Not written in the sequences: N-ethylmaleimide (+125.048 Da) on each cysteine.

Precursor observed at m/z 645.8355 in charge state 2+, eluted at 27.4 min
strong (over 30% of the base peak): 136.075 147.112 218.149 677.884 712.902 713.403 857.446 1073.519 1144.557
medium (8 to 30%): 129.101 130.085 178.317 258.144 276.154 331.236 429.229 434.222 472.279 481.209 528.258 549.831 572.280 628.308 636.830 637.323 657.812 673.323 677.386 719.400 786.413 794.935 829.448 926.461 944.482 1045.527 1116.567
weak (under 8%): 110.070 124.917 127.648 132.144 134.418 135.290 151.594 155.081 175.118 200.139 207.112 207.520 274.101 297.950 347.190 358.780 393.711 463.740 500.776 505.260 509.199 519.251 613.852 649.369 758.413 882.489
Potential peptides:
  RNSVDTLASEAK	firm, 99%
Chemical formula: C52H91N17O21
Calculated mass: 1289.6575 Da
Intensity explained: 51%
Bonds covered: 7 of 11
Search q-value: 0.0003
Observed mass: 1289.656 Da
Stretches of unproven order: R1-D5
Annotation: {"129.101": "y1-H2O", "130.085": "y1-NH3", "147.112": "y1", "200.139": "y2-H2O", "218.149": "y2", "347.190": "y3", "393.711": "b7++", "429.229": "b8++", "434.222": "y4", "463.740": "b9-H2O++", "505.260": "y5", "528.258": "b10-H2O++", "572.280": "b5", "636.830": "precursor-H2O++", "637.323": "precursor-NH3++", "673.323": "b6", "719.400": "y7", "758.413": "a7", "786.413": "b7", "829.448": "a8", "857.446": "b8", "926.461": "b9-H2O", "944.482": "b9", "1045.527": "a10", "1073.519": "b10", "1116.567": "y11-H2O", "1144.557": "b11"}

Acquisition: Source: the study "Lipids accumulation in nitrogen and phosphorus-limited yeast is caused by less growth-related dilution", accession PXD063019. The study's record names Yarrowia lipolytica and Rhodotorula toruloides. Sample details: strain: IFO0880; material: cells; method: label-free data-dependent acquisition, Orbitrap Fusion Lumos. Digestion was done with trypsin. Fragmentation | HCD.